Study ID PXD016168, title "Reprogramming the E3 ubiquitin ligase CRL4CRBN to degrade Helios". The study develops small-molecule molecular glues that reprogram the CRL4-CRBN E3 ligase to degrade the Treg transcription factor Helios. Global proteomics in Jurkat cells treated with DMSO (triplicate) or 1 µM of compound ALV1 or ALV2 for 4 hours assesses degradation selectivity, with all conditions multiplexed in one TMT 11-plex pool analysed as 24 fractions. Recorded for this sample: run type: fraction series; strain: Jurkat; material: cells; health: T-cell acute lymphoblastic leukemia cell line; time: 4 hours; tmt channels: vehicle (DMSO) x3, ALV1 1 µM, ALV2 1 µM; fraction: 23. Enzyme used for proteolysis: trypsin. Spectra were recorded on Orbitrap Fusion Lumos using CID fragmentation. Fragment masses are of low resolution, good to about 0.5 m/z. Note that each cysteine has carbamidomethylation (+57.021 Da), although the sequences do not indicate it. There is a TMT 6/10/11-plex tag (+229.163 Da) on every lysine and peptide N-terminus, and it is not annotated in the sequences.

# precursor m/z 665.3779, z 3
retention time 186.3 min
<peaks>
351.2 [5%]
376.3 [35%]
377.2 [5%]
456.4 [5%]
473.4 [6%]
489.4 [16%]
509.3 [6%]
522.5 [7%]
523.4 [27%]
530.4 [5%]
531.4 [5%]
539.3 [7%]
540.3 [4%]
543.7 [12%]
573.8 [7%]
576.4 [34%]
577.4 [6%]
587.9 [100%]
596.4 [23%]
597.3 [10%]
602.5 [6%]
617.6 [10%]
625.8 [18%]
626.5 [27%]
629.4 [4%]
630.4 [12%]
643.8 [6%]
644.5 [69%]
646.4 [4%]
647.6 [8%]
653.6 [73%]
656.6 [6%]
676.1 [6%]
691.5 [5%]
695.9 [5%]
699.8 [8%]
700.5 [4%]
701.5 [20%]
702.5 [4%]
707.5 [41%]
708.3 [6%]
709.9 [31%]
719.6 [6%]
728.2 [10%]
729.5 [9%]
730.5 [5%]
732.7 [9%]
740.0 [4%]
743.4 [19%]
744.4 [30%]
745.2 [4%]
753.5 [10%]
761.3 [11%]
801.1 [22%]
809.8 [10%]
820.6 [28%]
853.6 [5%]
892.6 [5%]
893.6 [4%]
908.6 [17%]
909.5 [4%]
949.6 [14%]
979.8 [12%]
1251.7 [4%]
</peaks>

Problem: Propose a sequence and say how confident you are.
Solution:
1. FVSTPFHEIMSLK (confidence 99%)

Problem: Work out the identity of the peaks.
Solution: y1 = 376.3; y2 = 489.4; b7^2 = 523.4; y7^2 = 543.7; y3 = 576.4; y3 iso1 = 577.4; b8^2 = 587.9; y8^2 = 617.6; b9^2 = 644.5; b4-H2O = 646.4; y4 = 707.5; y4 iso1 = 708.3; b10^2 = 709.9; b5-H2O = 743.4; b11-H2O^2 = 744.4; b11^2 = 753.5; b12-H2O^2 or y12-NH3^2 = 801.1; y12^2 or b12^2 = 809.8; y5 = 820.6; b6 = 908.6; b6 iso1 = 909.5; y6 = 949.6

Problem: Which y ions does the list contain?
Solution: y1, y2, y3, y4, y5, y6, y7 and y8.

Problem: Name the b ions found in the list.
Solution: b6, b7, b8, b9, b10 and b11.

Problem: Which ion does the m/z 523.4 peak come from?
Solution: m/z 523.4 is labelled b7^2, which refers to the first 7 residues (FVSTPFH), charge 2+.

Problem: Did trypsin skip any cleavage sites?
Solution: Zero missed sites.